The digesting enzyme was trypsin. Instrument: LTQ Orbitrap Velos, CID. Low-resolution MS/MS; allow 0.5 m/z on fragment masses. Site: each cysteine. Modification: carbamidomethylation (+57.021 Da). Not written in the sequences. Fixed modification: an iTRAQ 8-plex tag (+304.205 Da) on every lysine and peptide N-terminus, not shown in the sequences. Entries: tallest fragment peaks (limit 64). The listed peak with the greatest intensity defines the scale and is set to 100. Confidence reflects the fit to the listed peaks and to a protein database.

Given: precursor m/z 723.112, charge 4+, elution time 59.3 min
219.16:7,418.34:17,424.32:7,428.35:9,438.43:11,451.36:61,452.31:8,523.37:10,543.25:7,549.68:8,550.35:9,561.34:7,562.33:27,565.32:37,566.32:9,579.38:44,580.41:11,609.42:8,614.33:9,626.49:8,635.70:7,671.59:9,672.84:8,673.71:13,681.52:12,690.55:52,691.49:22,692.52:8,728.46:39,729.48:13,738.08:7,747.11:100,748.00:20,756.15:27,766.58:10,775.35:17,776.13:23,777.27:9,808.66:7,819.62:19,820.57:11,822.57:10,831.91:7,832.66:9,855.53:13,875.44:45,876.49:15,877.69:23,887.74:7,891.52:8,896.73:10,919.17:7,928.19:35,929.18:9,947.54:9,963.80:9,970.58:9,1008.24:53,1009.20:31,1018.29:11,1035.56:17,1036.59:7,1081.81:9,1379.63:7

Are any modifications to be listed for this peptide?
Yes, the peptide is modified: oxidation on M2.

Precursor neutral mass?
2888.419 Da, i.e. (m/z − 1.00728) × 4.

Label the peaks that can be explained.
y1 at 451.36 | y2 at 579.38 | y4 at 855.53 | y4 2+ at 428.35 | y5 at 970.58 | y7 2+ at 614.33 | y10 2+ at 756.15 | y12 2+ at 877.69 | y13 2+ at 928.19 | y14 2+ at 1008.24 | y15 2+ at 1081.81 | b1 at 418.34 | b2 at 565.32 | b3 at 728.46 | b4 at 875.44 | b4 2+ at 438.43 | b5 at 1035.56 | b7 2+ at 626.49 | b8 at 1379.63 | b9 2+ at 747.11 | b10 2+ at 775.35 | b11 2+ at 831.91 | b12 2+ at 896.73 | b14 2+ at 1018.29 | y2-H2O at 561.34 | y2-NH3 at 562.33 | y13-H2O 2+ at 919.17 | b9-H2O 2+ at 738.08 | b10-H2O 2+ at 766.58 | b12-H2O 2+ at 887.74 | b8 2+ or y9-H2O 2+ at 690.55 | y1 13C at 452.31 | b2 13C at 566.32 | y2 13C at 580.41 | b3 13C at 729.48 | b4 13C at 876.49 | b5 13C at 1036.59

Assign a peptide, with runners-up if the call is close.
1. LM[+15.9949]YFCTDQLGLEQDFEQK: 99%

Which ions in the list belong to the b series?
b1, b2, b3, b4, b5, b7, b8, b9, b10, b11, b12 and b14.

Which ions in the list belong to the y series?
y1, y2, y4, y5, y7, y10, y12, y13, y14 and y15.

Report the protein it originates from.
Rho GTPase-activating protein 35 (Arhgap35, P81128, Rattus norvegicus), residues 131 to 148; it is shared, with other genes numbering 1.

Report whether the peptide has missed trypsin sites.
No, none.